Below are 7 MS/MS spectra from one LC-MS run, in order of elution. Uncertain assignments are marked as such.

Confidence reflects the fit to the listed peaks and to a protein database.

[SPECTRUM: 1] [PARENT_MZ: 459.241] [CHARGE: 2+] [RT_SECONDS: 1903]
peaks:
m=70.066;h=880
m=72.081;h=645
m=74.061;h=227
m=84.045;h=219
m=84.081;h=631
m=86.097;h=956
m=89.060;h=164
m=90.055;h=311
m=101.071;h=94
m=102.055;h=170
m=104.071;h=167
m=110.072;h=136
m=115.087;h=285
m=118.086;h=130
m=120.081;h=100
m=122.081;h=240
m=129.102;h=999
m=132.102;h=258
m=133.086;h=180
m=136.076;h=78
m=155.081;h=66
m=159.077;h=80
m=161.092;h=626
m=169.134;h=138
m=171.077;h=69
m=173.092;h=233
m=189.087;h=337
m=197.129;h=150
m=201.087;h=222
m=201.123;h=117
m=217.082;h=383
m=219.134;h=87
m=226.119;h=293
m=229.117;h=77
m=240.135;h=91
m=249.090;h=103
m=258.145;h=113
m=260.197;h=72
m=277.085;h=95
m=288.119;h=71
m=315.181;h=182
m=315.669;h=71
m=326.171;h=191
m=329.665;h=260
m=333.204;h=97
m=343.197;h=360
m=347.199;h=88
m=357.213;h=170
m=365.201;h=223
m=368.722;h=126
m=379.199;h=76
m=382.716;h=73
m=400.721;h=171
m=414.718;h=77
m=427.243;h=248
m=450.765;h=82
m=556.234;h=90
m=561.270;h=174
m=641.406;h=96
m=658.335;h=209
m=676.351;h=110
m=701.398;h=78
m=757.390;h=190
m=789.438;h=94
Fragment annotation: no assignments
Best candidate: unknown
Neutral mass: 916.467 Da

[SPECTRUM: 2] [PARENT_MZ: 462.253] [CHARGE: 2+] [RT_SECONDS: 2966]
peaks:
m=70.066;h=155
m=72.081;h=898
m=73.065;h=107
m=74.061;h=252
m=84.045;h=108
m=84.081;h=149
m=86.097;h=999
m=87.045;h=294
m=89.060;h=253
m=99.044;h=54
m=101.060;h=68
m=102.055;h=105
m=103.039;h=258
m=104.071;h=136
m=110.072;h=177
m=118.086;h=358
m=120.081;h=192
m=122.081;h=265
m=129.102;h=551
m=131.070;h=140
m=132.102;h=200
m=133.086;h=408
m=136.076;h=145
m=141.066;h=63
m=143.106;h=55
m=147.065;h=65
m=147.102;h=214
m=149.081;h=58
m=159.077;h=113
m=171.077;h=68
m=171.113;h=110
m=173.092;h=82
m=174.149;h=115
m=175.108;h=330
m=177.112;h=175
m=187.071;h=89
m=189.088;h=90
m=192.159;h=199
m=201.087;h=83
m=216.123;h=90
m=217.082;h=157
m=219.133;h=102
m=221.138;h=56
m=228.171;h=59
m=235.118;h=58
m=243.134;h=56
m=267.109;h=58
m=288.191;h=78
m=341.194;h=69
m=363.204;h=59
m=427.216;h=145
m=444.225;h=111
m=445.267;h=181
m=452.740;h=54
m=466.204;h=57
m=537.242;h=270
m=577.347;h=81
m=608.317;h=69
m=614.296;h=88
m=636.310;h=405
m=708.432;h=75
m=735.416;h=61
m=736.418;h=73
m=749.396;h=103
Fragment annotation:
118.086 y_1 +V
175.108 y_2 +G
288.191 y_3 +L
267.109 b_2 +HE
466.204 b_4 +AQ
537.242 b_5 +A
636.310 b_6 +V
749.396 b_7 +L
608.317 a_6
72.081 Imm-V
84.045 Imm-E-H2O
86.097 Imm-L/I
102.055 Imm-E
110.072 Imm-H
Best candidate: HEAQAVLGV [fairly confident]
Share of listed intensity explained: 37%
Protein: Transducin beta-like protein 3 (TBL3, Q12788)
Taxon: Homo sapiens
Neutral mass: 922.491 Da

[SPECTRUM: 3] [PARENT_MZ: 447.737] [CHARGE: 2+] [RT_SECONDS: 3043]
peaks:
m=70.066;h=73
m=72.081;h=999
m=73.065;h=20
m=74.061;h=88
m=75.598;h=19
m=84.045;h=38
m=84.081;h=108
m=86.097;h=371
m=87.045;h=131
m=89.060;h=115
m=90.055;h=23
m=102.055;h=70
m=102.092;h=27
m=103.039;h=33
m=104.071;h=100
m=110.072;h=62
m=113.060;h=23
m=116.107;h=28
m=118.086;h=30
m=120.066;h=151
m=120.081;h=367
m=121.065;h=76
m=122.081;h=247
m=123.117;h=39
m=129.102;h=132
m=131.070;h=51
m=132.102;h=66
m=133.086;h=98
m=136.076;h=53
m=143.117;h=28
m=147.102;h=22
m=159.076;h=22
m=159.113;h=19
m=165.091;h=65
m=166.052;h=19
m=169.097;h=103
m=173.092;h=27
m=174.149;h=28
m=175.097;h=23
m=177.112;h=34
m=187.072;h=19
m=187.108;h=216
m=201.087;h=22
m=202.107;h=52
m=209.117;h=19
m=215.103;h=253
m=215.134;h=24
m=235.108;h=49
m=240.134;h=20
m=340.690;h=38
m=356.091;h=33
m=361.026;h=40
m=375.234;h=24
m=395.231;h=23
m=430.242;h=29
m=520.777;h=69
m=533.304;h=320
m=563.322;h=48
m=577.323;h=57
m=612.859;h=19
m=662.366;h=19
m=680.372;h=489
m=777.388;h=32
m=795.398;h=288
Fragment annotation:
118.086 y_1 +V
375.234 y_3 +RT
533.304 y_5 +SA
680.372 y_6 +F
340.690 y_6^2
795.398 y_7 +D
215.103 b_2 +VD
777.388 b_7
662.366 y_6-H2O
187.108 a_2
159.076 SA internal
235.108 FS internal
72.081 Imm-V
74.061 Imm-T
120.081 Imm-F
Best candidate: VDFSARTV [fairly confident]
Share of listed intensity explained: 52%
Protein: DNA-directed RNA polymerase II subunit RPB1 (POLR2A, P24928)
Taxon: Homo sapiens
Neutral mass: 893.459 Da

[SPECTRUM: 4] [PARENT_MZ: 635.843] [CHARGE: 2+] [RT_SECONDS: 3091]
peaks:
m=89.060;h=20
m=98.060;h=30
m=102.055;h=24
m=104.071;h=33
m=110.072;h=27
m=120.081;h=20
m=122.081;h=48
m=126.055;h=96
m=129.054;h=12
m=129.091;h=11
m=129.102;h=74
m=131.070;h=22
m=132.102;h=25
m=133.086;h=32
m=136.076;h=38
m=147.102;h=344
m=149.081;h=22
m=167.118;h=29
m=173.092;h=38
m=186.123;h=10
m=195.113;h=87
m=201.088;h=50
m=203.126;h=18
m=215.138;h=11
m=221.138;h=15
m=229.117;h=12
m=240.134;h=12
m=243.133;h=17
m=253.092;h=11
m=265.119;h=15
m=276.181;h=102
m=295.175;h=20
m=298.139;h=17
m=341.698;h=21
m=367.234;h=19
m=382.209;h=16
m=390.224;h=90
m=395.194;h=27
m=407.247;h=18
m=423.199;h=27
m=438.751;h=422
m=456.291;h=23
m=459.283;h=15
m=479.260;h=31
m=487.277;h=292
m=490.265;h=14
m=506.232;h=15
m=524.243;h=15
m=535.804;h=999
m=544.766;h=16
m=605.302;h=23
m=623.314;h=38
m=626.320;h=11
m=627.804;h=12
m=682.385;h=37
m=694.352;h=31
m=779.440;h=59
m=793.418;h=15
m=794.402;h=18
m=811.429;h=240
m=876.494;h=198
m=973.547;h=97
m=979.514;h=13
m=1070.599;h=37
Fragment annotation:
132.102 y_1 +I
456.291 y_4 +PAR
682.385 y_6 +PE
341.698 y_6^2
779.440 y_7 +P
390.224 y_7^2
876.494 y_8 +P
438.751 y_8^2
973.547 y_9 +P
487.277 y_9^2
1070.599 y_10 +P
535.804 y_10^2
201.088 b_2 +AE
298.139 b_3 +P
395.194 b_4 +P
173.092 a_2
167.118 PP-CO internal
195.113 PP internal
102.055 Imm-E
Best candidate: AEPPPPPEPARI [fairly confident]
Share of listed intensity explained: 61%
Protein: CD99 antigen-like protein 2 (CD99L2, Q8TCZ2)
Taxon: Homo sapiens
Neutral mass: 1269.671 Da

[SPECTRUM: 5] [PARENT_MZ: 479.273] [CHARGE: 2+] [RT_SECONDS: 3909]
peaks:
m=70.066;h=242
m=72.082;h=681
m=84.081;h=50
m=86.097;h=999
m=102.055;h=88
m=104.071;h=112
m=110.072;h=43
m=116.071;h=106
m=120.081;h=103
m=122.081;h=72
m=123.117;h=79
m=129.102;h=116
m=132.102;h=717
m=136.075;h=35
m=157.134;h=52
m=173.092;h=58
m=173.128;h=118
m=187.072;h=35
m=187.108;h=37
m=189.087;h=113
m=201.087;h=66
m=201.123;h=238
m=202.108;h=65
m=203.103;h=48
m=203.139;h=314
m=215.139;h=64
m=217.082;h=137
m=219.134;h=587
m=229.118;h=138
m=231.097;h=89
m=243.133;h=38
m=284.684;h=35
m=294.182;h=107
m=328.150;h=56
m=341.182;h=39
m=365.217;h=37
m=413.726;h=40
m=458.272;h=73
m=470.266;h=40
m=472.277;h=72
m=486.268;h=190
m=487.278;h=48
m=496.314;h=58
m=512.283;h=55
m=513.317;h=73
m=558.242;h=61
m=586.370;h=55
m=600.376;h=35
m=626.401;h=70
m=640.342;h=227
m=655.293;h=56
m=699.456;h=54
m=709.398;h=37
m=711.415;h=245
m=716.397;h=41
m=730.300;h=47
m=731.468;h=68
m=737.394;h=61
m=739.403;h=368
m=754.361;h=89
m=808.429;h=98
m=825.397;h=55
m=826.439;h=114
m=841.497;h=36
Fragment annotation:
132.102 y_1 +L
219.134 y_2 +S
472.277 y_5 +PGV
486.268 b_4
640.342 b_6 +PG
739.403 b_7 +V
826.439 b_8 +S
413.726 b_8^2
201.123 y_2-H2O
808.429 b_8-H2O
458.272 a_4
711.415 a_7
470.266 p-H2O^2
187.108 VS internal
189.087 ES-CO internal
217.082 ES internal
341.182 PGVS internal
70.066 Imm-P
72.082 Imm-V
86.097 Imm-L/I
102.055 Imm-E
Best candidate: RESIPGVSL [leaning]
Neutral mass: 956.531 Da

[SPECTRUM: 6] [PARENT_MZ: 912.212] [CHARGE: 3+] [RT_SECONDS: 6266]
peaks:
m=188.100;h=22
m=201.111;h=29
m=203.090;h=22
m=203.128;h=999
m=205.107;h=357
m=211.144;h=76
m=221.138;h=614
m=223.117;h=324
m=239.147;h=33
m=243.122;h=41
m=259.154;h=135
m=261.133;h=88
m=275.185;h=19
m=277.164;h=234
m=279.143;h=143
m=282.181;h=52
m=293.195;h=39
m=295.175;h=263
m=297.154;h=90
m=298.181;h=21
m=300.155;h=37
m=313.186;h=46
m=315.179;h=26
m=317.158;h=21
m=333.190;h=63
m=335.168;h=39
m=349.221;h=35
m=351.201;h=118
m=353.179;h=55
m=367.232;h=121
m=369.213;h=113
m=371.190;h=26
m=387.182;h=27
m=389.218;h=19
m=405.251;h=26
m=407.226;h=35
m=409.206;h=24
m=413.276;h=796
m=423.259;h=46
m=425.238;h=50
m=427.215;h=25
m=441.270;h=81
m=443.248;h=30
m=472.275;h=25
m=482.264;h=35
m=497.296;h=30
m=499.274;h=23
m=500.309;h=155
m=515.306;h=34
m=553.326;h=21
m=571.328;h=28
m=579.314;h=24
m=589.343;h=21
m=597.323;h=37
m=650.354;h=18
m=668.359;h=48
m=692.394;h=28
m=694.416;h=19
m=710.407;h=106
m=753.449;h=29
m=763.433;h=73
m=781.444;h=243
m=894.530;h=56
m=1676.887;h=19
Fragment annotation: no assignments
Best candidate: no reliable match
Neutral mass: 2733.614 Da

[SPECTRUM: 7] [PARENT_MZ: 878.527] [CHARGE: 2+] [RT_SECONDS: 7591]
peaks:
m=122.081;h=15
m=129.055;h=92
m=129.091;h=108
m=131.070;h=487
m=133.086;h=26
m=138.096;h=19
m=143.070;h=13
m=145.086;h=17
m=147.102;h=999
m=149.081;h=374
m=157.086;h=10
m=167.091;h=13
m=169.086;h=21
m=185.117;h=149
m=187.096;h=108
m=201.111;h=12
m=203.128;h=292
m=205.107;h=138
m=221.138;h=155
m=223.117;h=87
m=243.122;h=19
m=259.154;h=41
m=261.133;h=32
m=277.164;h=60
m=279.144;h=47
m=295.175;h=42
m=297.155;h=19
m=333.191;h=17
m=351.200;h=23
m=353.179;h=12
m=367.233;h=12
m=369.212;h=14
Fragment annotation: no assignments
Best candidate: unidentified
Neutral mass: 1755.039 Da

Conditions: Organism(s): Homo sapiens. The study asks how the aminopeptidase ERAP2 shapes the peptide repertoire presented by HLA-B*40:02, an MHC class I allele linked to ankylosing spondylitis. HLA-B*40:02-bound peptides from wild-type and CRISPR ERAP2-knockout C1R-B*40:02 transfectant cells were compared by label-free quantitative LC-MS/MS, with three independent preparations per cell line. Sample conditions: strain: HMy2.C1R transfected with HLA-B*40:02; material: B lymphoblastoid cells; extract: HLA class I-bound peptides (W6/32 immunoaffinity, acid elution). There was no protease digestion in this experiment. The peptide ions were fragmented by HCD; the mass spectrometer was Q Exactive.